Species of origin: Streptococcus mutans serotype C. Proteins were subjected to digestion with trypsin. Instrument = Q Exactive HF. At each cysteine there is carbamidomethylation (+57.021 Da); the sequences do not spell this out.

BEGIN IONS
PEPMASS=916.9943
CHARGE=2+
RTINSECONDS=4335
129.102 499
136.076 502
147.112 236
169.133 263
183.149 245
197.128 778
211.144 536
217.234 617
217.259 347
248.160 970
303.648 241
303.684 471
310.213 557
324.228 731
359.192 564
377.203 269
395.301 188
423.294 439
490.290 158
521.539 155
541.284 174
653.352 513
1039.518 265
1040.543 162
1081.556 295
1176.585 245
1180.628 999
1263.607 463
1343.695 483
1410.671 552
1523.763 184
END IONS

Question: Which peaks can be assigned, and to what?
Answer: 147.112 -> y1, 248.160 -> y2, 377.203 -> y3, 490.290 -> y4, 653.352 -> y5, 1039.518 -> y9, 1176.585 -> y10, 1263.607 -> y11, 1410.671 -> y12, 1523.763 -> y13, 197.128 -> b2, 310.213 -> b3, 423.294 -> b4, 1081.556 -> b10, 541.284 -> b10++, 1180.628 -> b11, 1343.695 -> b12, 129.102 -> y1-H2O, 359.192 -> y3-H2O, 169.133 -> a2, 395.301 -> a4, 183.149 -> int(PI-CO), 211.144 -> int(PI), 324.228 -> int(PIL), 136.076 -> imm Y

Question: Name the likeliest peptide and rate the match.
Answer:
1. VPILFSHSEAVYIETK | 99%

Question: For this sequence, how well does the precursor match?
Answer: The deviation from the calculated m/z of 916.9933 is +1.1 ppm.

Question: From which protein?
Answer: Aspartate-semialdehyde dehydrogenase (asd, P10539), residues 246 to 261.

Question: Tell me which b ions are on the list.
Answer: b2, b3, b4, b10, b11 and b12.